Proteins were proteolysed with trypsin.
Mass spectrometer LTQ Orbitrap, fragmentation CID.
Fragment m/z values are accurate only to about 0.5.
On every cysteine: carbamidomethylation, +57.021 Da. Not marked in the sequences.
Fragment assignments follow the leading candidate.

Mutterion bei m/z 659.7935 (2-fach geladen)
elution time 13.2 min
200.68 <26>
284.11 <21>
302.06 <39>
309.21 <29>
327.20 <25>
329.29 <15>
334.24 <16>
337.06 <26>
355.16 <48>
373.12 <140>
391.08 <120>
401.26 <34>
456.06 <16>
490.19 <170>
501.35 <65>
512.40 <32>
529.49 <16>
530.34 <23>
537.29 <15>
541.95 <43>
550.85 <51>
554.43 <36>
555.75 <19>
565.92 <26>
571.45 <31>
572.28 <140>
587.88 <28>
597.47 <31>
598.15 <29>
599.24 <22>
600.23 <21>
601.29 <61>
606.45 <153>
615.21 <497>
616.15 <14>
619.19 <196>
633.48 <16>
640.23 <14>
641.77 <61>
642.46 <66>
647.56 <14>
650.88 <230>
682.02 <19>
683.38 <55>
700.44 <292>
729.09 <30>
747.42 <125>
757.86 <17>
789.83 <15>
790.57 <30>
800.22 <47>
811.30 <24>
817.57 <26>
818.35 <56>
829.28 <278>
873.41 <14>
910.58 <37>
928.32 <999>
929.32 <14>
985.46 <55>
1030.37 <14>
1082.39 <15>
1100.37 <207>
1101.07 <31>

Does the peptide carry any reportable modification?
No modification to report.

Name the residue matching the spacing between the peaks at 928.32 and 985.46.
The difference is 57.14, which corresponds to glycine (G), residue mass 57.02.

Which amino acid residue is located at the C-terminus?
Alanine, written A.

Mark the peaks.
391.08 y4 | 490.19 y5 | 619.19 y6 | 747.42 y7 | 818.35 y8 | 501.35 b4 | 572.28 b5 | 700.44 b6 | 829.28 b7 | 928.32 b8 | 985.46 b9 | 1100.37 b10 | 615.21 b11++ | 373.12 y4-H2O | 601.29 y6-H2O | 800.22 y8-H2O | 355.16 b3-NH3 | 554.43 b5-H2O | 683.38 b6-NH3 | 811.30 b7-H2O | 606.45 b11-H2O++ | 650.88 precursor-H2O++

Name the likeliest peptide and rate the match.
1. KDQEAQEVGDEA 99%

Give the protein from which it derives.
Large ribosomal subunit protein uL16 (rplP, A0A1F2PLU3, Acetobacterium wieringae), residues 135 to 146.